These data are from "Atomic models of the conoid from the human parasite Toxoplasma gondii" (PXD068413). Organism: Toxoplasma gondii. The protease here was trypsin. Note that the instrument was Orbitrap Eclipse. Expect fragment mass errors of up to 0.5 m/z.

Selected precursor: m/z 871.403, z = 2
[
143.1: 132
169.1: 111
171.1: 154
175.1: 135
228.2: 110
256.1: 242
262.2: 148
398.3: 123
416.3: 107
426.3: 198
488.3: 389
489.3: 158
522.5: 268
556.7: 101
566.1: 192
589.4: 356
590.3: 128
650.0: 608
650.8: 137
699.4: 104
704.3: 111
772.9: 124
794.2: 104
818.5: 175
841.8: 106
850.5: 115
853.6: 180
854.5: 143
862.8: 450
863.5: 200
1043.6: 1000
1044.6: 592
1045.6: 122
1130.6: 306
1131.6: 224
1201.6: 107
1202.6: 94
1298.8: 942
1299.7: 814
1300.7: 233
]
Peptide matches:
  GLGSEPASPQNDTPESR | 99%
Elemental formula: C70H112N22O30; Bonds covered: 12 of 16; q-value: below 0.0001; Organism: Toxoplasma gondii; Observed mass: 1740.791 Da; Order not fixed by the main ion series: G1-L2, S4-E5, P9-Q10, P14-E15
Labelled peaks:
ion	m/z
a2	143.1
b2	171.1
y1	175.1
b3	228.2
y2	262.2
a5	416.3
b5-H2O	426.3
y4	488.3
y4 M+1	489.3
y9++	522.5
y10++	566.1
y5	589.4
y5 M+1	590.3
y12++	650.0
b8	699.4
y6	704.3
y7	818.5
p-H2O++	862.8
y9	1043.6
y9 M+1	1044.6
y10	1130.6
y10 M+1	1131.6
y11	1201.6
y11 M+1	1202.6
y12	1298.8
y12 M+1	1299.7